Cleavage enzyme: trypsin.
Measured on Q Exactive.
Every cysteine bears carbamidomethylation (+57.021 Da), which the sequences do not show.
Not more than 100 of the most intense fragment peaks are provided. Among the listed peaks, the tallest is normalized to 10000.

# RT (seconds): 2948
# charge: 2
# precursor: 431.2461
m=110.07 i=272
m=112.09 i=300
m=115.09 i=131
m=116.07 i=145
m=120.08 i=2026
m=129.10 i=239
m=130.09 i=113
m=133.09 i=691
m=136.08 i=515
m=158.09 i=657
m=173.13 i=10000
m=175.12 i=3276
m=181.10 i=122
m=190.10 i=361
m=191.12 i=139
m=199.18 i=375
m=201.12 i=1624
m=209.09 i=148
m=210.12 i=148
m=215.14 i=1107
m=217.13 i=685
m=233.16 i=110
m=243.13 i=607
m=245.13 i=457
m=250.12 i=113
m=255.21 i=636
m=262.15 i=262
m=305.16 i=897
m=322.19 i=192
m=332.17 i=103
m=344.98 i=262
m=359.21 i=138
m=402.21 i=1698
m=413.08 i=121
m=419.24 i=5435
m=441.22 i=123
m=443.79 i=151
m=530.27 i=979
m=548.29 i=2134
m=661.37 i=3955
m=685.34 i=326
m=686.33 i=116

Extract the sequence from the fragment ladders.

The precursor ion (m/z 431.2461, charge 2+) has a neutral mass of 860.478 Da.

y ions: C-terminus first, starting mass water plus a proton (19.018):
y1 175.12: +156.10 = R
y2 322.19: +147.07 = F
y3 419.24: +97.05 = P
y4 548.29: +129.05 = E
y5 661.37: +113.08 = L/I
Step from the last y ion to MH+: 200.11 = a gap, perhaps L/I + S, or T + V

Result: [200.11 Da]LEPFR, incomplete where a mass is shown. Each L may be isoleucine.

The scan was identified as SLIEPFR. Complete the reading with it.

SL weighs 200.116, for the gap of 200.11.
Peptide mass: 860.476 Da (calculated).

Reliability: almost certain, 99%
Fragment ions: 112.09: immonium R-17, 120.08: immonium F, 158.09: y1-17, 173.13: a2, 175.12: y1, 201.12: b2, 215.14: int. IE-28, 217.13: int. PF-28, 243.13: int. IE, 245.13: int. PF, 305.16: y2-17, 322.19: y2, 402.21: y3-17, 419.24: y3, 530.27: y4-18, 548.29: y4, 661.37: y5